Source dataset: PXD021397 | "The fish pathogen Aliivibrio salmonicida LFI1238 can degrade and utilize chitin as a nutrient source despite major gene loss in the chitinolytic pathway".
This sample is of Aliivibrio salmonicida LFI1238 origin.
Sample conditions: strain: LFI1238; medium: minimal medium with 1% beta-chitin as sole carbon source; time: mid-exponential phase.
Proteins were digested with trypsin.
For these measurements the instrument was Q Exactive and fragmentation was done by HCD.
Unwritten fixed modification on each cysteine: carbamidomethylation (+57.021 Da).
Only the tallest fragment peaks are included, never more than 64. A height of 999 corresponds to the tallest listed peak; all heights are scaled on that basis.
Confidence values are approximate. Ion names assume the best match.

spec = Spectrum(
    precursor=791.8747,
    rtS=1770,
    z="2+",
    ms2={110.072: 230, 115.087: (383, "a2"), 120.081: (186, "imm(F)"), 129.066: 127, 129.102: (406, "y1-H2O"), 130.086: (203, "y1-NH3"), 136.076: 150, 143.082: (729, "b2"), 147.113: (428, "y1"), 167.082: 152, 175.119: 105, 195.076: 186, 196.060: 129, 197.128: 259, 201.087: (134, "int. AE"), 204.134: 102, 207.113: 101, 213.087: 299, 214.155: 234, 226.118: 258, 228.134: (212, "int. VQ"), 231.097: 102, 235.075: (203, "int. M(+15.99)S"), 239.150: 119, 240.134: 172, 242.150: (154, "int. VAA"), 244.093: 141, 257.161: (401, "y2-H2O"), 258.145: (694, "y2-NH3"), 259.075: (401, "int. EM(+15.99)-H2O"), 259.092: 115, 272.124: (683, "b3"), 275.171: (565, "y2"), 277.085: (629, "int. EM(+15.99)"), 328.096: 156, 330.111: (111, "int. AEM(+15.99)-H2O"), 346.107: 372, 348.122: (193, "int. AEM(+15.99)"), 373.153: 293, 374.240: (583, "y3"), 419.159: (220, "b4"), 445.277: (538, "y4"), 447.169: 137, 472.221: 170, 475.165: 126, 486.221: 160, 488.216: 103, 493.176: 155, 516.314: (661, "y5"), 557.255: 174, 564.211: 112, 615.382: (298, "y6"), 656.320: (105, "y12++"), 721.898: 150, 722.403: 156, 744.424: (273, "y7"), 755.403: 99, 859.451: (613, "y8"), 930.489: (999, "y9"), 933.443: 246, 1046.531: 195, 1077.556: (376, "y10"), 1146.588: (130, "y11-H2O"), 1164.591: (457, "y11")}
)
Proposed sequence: AAEM(+15.99)SFADEVAAVQK [99%]
Elemental formula: C67H107N17O25S | Monoisotopic mass: 1581.7345 Da | Precursor error: +0.2 ppm | From protein: Elongation factor Ts (tsf, B6EK56) | Position in protein: 267-281 | Taxon: Aliivibrio salmonicida | Measured neutral mass: 1581.735 Da | Order not shown by the fragments: none